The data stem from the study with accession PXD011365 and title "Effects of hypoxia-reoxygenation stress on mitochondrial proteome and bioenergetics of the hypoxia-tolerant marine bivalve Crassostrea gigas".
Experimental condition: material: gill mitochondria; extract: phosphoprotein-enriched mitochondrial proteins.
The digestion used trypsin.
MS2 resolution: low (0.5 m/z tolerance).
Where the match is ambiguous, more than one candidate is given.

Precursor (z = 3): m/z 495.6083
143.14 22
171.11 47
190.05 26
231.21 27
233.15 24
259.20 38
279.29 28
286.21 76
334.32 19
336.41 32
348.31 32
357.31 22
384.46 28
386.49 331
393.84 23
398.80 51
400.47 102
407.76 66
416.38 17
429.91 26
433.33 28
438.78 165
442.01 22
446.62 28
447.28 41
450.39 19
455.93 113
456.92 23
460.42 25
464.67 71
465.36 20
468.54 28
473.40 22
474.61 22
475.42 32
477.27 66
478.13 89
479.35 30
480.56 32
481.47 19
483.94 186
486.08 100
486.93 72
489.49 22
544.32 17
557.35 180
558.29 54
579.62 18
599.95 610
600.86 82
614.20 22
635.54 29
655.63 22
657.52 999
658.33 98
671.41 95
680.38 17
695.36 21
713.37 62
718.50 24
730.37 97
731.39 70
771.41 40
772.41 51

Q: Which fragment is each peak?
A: y4 (460.42), y5 +P (557.35), y6 +N (671.41), y7 +T (772.41), y7 2+ (386.49), b5 (614.20), b6 +V (713.37), b6 2+ (357.31), b7 2+ +T (407.76), b6-H2O (695.36), b8-H2O 2+ (455.93), y5 13C (558.29)

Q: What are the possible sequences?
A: FHDLTVTNPITVK [99%]

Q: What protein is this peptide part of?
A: PAN2-PAN3 deadenylation complex catalytic subunit PAN2 (PAN2, K1PF10), residues 1089 to 1101 (shared; other genes: 1).